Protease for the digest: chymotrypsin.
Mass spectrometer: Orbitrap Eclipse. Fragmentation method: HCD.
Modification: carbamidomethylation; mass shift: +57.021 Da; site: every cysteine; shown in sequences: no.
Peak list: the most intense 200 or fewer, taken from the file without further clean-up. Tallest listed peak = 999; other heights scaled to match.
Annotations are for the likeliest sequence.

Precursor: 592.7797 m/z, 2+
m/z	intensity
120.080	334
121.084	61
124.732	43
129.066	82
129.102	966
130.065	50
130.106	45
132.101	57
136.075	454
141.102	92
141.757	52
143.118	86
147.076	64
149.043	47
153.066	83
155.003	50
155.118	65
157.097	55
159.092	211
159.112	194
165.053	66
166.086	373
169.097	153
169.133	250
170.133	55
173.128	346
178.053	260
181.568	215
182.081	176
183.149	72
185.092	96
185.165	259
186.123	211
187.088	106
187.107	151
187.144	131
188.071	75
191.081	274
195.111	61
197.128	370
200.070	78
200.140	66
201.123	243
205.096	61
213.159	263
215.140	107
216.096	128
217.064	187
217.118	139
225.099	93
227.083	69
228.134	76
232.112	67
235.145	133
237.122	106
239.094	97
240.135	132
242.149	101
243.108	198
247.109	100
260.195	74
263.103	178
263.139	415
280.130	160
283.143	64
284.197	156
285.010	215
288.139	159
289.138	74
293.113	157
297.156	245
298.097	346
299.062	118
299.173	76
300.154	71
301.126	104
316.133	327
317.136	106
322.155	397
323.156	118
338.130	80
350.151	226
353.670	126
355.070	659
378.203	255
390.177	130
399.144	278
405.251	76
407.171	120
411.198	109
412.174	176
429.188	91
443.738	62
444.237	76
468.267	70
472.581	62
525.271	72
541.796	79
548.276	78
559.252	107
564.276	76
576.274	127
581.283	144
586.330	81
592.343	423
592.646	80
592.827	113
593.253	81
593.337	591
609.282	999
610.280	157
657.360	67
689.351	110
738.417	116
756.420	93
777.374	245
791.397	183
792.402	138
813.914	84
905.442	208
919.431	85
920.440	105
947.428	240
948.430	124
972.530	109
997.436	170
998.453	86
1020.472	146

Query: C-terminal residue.
The residue is phenylalanine (F).

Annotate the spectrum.
| m/z | ion |
|---|---|
| 166.086 | y1 +F |
| 280.130 | y2 +N |
| 576.274 | y5 +PAQ |
| 298.097 | b2 +HC |
| 399.144 | b3 +T |
| 609.282 | b5 +PL |
| 353.670 | b6^2+ +P |
| 777.374 | b7 +A |
| 905.442 | b8 +Q |
| 263.103 | y2-NH3 |
| 390.177 | y3-H2O |
| 559.252 | y5-NH3 |
| 581.283 | a5 |
| 120.080 | immonium F |
| 121.084 | immonium F isotope |
| 610.280 | b5 isotope |

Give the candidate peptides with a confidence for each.
#1 HCTPLPAQNF (near certain)

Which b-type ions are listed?
b2, b3, b5, b6, b7 and b8.